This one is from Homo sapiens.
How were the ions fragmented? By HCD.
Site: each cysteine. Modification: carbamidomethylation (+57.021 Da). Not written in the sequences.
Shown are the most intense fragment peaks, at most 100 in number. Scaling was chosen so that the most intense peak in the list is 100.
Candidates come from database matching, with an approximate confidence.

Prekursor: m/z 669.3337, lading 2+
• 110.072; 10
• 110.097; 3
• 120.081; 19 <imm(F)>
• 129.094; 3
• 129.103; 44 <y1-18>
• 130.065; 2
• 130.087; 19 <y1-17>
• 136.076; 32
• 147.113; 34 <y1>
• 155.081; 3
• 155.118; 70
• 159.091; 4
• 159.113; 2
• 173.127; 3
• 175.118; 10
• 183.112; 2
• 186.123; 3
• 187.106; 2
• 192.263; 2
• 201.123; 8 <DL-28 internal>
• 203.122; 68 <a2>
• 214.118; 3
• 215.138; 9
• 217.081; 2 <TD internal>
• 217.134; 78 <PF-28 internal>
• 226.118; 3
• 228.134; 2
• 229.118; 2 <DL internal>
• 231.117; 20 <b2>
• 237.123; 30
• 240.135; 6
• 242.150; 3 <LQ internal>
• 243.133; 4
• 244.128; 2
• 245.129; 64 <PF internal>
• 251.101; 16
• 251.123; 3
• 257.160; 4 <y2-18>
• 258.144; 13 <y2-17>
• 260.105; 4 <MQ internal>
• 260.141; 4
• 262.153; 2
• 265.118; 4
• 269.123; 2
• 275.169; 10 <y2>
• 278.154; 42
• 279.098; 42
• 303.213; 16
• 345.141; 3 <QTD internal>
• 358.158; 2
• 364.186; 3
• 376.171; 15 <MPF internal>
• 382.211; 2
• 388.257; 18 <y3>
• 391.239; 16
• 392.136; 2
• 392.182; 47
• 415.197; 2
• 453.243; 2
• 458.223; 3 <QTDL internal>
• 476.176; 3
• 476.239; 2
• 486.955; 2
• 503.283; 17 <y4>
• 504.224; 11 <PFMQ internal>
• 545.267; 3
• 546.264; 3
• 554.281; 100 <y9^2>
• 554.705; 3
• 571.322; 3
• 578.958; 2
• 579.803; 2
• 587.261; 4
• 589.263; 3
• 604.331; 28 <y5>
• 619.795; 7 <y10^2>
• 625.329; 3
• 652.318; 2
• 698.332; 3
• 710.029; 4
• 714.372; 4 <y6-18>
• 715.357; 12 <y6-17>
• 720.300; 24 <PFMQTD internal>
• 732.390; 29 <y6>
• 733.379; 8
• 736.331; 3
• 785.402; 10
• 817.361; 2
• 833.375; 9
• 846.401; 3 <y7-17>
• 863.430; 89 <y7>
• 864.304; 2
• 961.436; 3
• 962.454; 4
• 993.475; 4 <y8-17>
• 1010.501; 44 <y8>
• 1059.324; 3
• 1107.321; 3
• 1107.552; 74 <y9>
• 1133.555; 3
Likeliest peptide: VMPFMQTDLQK (99%)
Calculated mass: 1336.6519 Da
Cleavages seen: 10 of 10
Neutral mass: 1336.653 Da